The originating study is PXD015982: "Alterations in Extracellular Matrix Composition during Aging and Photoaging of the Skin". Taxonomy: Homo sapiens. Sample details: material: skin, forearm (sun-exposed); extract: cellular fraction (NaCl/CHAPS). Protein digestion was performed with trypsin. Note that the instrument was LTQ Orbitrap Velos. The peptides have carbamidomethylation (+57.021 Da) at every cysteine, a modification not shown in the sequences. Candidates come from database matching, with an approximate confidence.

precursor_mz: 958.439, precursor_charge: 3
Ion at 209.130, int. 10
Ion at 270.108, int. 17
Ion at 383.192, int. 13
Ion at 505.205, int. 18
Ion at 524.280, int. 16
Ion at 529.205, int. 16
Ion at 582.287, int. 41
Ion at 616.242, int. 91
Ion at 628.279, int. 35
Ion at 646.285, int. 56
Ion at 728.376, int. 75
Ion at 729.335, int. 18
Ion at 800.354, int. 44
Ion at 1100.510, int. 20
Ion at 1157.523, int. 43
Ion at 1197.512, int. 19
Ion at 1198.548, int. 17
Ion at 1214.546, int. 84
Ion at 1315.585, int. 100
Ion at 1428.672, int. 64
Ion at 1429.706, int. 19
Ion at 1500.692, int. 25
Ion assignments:
| m/z | ion |
|---|---|
| 524.280 | y4 |
| 728.376 | y6 |
| 1100.510 | y9 |
| 1157.523 | y10 |
| 1214.546 | y11 |
| 1315.585 | y12 |
| 1428.672 | y13 |
| 646.285 | b7 |
| 800.354 | b9 |
| 1197.512 | y11-NH3 |
| 529.205 | b6-H2O |
| 582.287 | b7-CH4SO |
| 628.279 | b7-H2O |
| 270.108 | int(PGD) |
| 616.242 | int(PGDSMQ) |
Ranked matches: {"M(ox)GPSSAVPGDSMQLAITGGNEEGFFTTR": 0.90}
PTMs: oxidation on M1; Elemental formula: C121H189N33O44S2; Bonds covered: 9 of 27; Protein match: Isoform C of Fibulin-1 (FBLN1, P23142-4); Protein positions: 606-633; Organism: Homo sapiens